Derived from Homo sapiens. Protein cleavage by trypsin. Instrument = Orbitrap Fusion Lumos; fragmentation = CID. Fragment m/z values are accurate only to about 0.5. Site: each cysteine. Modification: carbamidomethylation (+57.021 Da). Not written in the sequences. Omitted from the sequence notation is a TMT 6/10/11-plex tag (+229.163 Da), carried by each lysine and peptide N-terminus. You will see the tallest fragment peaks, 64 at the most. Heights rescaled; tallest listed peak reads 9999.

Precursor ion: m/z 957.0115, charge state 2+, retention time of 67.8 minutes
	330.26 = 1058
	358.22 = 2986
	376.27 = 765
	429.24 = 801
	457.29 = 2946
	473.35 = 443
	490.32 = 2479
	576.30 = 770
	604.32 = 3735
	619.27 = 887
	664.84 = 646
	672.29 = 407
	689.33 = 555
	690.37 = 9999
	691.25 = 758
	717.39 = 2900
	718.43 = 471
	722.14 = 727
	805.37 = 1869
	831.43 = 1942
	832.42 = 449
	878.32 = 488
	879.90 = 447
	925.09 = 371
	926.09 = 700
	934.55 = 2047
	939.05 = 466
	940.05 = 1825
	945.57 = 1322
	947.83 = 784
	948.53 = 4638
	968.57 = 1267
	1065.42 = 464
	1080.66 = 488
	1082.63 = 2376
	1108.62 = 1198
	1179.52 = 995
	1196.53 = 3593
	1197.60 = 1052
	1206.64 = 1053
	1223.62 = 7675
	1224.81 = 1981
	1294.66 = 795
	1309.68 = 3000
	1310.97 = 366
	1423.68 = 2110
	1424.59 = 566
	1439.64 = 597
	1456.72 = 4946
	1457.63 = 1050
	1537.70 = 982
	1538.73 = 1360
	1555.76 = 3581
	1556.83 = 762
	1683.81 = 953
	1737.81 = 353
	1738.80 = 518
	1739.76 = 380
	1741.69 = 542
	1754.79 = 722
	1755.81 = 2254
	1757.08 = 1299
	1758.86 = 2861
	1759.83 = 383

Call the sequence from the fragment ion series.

Precursor (2+) at m/z 957.0115: neutral mass 1912.008 Da.

y ions: C-terminus first, starting mass water plus a proton (19.018):
y1 376.27: +357.25 = K(+229.16)
y2 490.32: +114.05 = N
y3 619.27: +128.95 = E
y4 690.37: +71.10 = A
y5 805.37: +115.00 = D
y6 968.57: +163.20 = Y
y7 1082.63: +114.06 = N
y8 1196.53: +113.90 = N
y9 1309.68: +113.15 = L/I
y10 1456.72: +147.04 = F
y11 1555.76: +99.04 = V
MH+ exceeds the last y ion by 357.26, corresponding to Q with the terminal +229.16

The b-ion series, read from the N-terminus, with a start of 1.007 (one proton):
b1 358.22: +357.21 = Q with the terminal +229.16
b2 457.29: +99.07 = V
b3 604.32: +147.03 = F
b4 717.39: +113.07 = L/I
b5 831.43: +114.04 = N
b6 945.57: +114.14 = N
b7 1108.62: +163.05 = Y
b8 1223.62: +115.00 = D
b9 1294.66: +71.04 = A
b10 1423.68: +129.02 = E
b11 1537.70: +114.02 = N
From the final b ion to the whole peptide (MH+ minus water): 357.31 = K(+229.16)

With a calculated mass of 1912.010 Da, QVFLNNYDAENK is the matched peptide. Telling L from I takes more than these masses.

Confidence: very strong
Assigned peaks: y1 +K = 376.27, y2 +N = 490.32, y3 +E = 619.27, y4 +A = 690.37, y5 +D = 805.37, y6 +Y = 968.57, y7 +N = 1082.63, y8 +N = 1196.53, y9 +L = 1309.68, y10 +F = 1456.72, y11 +V = 1555.76, b1 +Q = 358.22, b2 +V = 457.29, b3 +F = 604.32, b4 +L = 717.39, b5 +N = 831.43, b6 +N = 945.57, b7 +Y = 1108.62, b8 +D = 1223.62, b9 +A = 1294.66, b10 +E = 1423.68, b11 +N = 1537.70, y2-NH3 = 473.35, y4-H2O = 672.29, y7-NH3 = 1065.42, y8-NH3 = 1179.52, y10-NH3 = 1439.64, y11-NH3 = 1538.73, b8-NH3 = 1206.64, a1 = 330.26, a2 = 429.24, a3 = 576.30, a4 = 689.33, a7 = 1080.66, y4 M+1 = 691.25, b4 M+1 = 718.43, b5 M+1 = 832.42, y8 M+1 = 1197.60, b8 M+1 = 1224.81, b10 M+1 = 1424.59, y10 M+1 = 1457.63, y11 M+1 = 1556.83